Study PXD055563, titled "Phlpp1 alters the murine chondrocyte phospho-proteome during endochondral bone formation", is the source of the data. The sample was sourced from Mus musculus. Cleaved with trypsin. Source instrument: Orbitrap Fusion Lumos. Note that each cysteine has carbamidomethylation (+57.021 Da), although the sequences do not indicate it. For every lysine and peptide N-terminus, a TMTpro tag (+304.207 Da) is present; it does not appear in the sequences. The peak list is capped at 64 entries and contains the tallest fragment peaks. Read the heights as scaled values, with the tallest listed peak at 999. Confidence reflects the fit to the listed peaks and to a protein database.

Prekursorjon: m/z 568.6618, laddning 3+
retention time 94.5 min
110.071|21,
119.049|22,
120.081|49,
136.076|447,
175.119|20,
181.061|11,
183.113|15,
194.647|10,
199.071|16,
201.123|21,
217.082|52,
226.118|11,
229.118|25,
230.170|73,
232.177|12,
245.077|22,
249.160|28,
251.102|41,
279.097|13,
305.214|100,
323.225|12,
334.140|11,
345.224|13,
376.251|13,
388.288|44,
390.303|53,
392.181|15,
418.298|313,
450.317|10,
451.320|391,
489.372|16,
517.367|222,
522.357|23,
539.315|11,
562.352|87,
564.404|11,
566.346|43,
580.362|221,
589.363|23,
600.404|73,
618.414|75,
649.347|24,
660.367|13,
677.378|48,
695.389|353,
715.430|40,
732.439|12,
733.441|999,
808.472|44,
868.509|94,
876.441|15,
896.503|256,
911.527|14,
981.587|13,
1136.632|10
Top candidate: LVTDYLDEK
Reliability: 0.99
Mods: only the fixed ones; Elemental formula: C65[13C]14H128N12[15N]4O24; Precursor error: -0.2 ppm; Share of listed intensity explained: 88%; Cleavages seen: 8 of 8; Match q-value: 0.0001; Organism: Mus musculus; Precursor neutral mass: 1702.964 Da; Stretches of unproven order: none
Peak assignments:
110.071|21 = unknown,
119.049|22 = unknown,
120.081|49 = unknown,
136.076|447 = imm(Y),
175.119|20 = unknown,
181.061|11 = unknown,
183.113|15 = VT-H2O internal,
194.647|10 = unknown,
199.071|16 = TD-H2O internal,
201.123|21 = VT internal,
217.082|52 = TD internal,
226.118|11 = unknown,
229.118|25 = LD internal,
230.170|73 = unknown,
232.177|12 = unknown,
245.077|22 = DE internal,
249.160|28 = unknown,
251.102|41 = DY-CO internal,
279.097|13 = DY internal,
305.214|100 = cleaved tag,
323.225|12 = unknown,
334.140|11 = unknown,
345.224|13 = unknown,
376.251|13 = unknown,
388.288|44 = unknown,
390.303|53 = a1,
392.181|15 = DYL internal,
418.298|313 = b1,
450.317|10 = unknown,
451.320|391 = y1,
489.372|16 = a2,
517.367|222 = b2,
522.357|23 = unknown,
539.315|11 = unknown,
562.352|87 = y2-H2O,
564.404|11 = unknown,
566.346|43 = unknown,
580.362|221 = y2,
589.363|23 = unknown,
600.404|73 = b3-H2O,
618.414|75 = b3,
649.347|24 = unknown,
660.367|13 = unknown,
677.378|48 = y3-H2O,
695.389|353 = y3,
715.430|40 = b4-H2O,
732.439|12 = unknown,
733.441|999 = b4,
808.472|44 = y4,
868.509|94 = a5,
876.441|15 = unknown,
896.503|256 = b5,
911.527|14 = unknown,
981.587|13 = unknown,
1136.632|10 = unknown